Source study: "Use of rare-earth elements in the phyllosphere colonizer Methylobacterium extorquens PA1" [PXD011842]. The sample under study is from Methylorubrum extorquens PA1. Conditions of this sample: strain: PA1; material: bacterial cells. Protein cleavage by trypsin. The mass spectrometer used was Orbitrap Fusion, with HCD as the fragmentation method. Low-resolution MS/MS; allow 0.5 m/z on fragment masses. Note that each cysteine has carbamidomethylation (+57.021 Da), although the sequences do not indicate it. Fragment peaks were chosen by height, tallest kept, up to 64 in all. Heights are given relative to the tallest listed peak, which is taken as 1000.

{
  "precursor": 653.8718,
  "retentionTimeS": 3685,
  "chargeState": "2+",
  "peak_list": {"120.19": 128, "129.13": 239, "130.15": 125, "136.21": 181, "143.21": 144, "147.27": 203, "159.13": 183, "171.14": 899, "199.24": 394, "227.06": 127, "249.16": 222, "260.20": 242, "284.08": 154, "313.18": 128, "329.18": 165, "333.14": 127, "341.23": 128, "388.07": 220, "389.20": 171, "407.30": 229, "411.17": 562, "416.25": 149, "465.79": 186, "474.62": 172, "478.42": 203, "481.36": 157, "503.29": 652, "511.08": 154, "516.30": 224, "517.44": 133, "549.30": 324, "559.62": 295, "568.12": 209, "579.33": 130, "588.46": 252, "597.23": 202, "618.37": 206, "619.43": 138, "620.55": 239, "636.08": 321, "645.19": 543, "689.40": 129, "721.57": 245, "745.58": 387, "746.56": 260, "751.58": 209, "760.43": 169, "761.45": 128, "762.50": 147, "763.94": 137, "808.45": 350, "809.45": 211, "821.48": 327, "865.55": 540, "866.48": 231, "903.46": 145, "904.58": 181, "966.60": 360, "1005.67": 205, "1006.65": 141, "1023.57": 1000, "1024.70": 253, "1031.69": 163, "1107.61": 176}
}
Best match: LGIGTGSTAAAFIK [almost certain]
Chemical formula: C59H99N15O18; Calculated mass: 1305.7293 Da; Precursor mass error: -0.2 ppm; Matched intensity: 45%; Cleavages seen: 12 of 13
Annotated peaks:
120.19  immonium F
129.13  y1-H2O+
143.21  a2+
147.27  y1+
171.14  b2+
260.20  y2+
284.08  b3+
313.18  a4+
341.23  b4+
407.30  y3+
478.42  y4+
481.36  b6-H2O+
549.30  y5+
620.55  y6+
645.19  precursor-H2O++
721.57  y7+
808.45  y8+
809.45  y8+ isotope
865.55  y9+
866.48  y9+ isotope
966.60  y10+
1023.57  y11+
1024.70  y11+ isotope